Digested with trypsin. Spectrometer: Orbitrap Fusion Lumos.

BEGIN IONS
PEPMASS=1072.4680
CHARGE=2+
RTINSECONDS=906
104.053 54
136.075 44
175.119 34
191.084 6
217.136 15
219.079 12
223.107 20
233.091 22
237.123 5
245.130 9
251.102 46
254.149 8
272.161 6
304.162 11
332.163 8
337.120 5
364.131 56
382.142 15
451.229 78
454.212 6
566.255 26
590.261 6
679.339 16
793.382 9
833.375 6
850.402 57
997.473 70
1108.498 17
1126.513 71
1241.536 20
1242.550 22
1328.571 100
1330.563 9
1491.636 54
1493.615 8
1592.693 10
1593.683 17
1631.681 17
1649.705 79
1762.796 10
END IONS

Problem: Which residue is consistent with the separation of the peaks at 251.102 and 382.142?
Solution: With a residue mass of 131.040, methionine (M) matches the gap of 131.040.

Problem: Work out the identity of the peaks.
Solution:
175.12: y1+ +R
304.16: y2+ +E
451.23: y3+ +F
566.26: y4+ +D
679.34: y5+ +L
793.38: y6+ +N
850.40: y7+ +G
997.47: y8+ +F
1126.51: y9+ +E
1241.54: y10+ +D
1328.57: y11+ +S
1491.64: y12+ +Y
1592.69: y13+ +T
1649.71: y14+ +G
1762.80: y15+ +L
251.10: b2+ +YS
382.14: b3+ +M
833.38: y7-NH3+
1108.50: y9-H2O+
1631.68: y14-H2O+
233.09: b2-H2O+
364.13: b3-H2O+
223.11: a2+
191.08: internal SM-CO
217.14: internal ML-CO
219.08: internal SM
245.13: internal ML
254.15: internal LGT-H2O
272.16: internal LGT
332.16: internal SML
104.05: imm(M)
136.08: imm(Y)
1242.55: y10+ isotope

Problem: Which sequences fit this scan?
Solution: YSMLGTYSDEFGNLDFER, 99%

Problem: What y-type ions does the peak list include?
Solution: y1, y2, y3, y4, y5, y6, y7, y8, y9, y10, y11, y12, y13, y14 and y15.